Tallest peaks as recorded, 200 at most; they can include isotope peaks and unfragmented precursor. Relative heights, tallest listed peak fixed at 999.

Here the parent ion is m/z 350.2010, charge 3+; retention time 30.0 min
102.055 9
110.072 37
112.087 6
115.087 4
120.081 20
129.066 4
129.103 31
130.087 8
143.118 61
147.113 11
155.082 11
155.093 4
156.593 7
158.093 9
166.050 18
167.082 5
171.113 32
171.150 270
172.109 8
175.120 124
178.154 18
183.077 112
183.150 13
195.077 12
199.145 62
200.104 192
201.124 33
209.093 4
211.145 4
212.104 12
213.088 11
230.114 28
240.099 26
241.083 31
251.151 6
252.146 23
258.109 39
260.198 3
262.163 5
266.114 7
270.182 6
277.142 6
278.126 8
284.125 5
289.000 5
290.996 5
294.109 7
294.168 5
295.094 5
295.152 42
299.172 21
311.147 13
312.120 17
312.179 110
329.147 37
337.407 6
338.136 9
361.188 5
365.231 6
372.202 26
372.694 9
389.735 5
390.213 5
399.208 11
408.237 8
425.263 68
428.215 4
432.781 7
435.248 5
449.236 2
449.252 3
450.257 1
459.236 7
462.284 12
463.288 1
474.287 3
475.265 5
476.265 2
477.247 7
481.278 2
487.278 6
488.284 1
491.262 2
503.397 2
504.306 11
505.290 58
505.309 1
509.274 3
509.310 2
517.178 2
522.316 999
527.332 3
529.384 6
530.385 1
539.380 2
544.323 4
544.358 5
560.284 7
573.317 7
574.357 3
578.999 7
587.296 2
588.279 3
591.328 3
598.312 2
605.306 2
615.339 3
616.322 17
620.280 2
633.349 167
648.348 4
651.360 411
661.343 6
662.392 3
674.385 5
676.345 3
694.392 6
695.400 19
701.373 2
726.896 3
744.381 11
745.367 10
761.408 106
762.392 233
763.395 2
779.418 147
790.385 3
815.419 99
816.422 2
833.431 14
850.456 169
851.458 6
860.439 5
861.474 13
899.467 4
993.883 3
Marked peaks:
y1 +R: 175.120
y2 +H: 312.179
y2 2+: 156.593
y3 +L: 425.263
y4 +P: 522.316
y5 +E: 651.360
y6 +Q: 779.418
y6 2+: 390.213
y7 +A: 850.456
y8 2+ +V: 475.265
b2 +VV: 199.145
b3 +A: 270.182
y1-NH3: 158.093
y2-H2O: 294.168
y2-NH3: 295.152
y3-NH3: 408.237
y4-H2O: 504.306
y4-NH3: 505.290
y5-H2O: 633.349
y6-H2O: 761.408
y6-NH3: 762.392
y7-NH3: 833.431
b5-H2O: 509.274
a2: 171.150
int. VA-CO: 143.118
int. VA: 171.113
int. AQ-CO: 172.109
int. PL-CO: 183.150
int. AQ: 200.104
int. PL: 211.145
int. QE-CO: 230.114
int. QE-H2O: 240.099
int. LH: 251.151
int. QE: 258.109
int. VAQ: 299.172
int. AQE: 329.147
int. VAQE: 428.215
int. EPLH: 477.247
imm(E): 102.055
imm(H): 110.072
imm(R-NH3): 112.087
y4-H2O M+1: 505.309
y6-NH3 M+1: 763.395
y7 M+1: 851.458
Candidate: VVAQEPLHR
Est. probability: 99%
Close rivals: nothing close
Modifications: none
Molecular formula: C46H77N15O13
Precursor error: -1.3 ppm
Explained intensity: 80%
Bond coverage: 8 of 8
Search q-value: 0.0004
Species: Homo sapiens
Neutral mass: 1047.581 Da
Residues whose order the peaks leave open: none

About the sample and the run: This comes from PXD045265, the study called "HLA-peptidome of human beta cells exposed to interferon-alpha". Source organism: Homo sapiens. Experimental condition: strain: ECN90 beta-cell line; material: pancreatic beta cells; treatment: interferon-alpha; fraction: even HPLC fractions pool. No protease was added before measurement. Spectra were acquired on Q Exactive HF.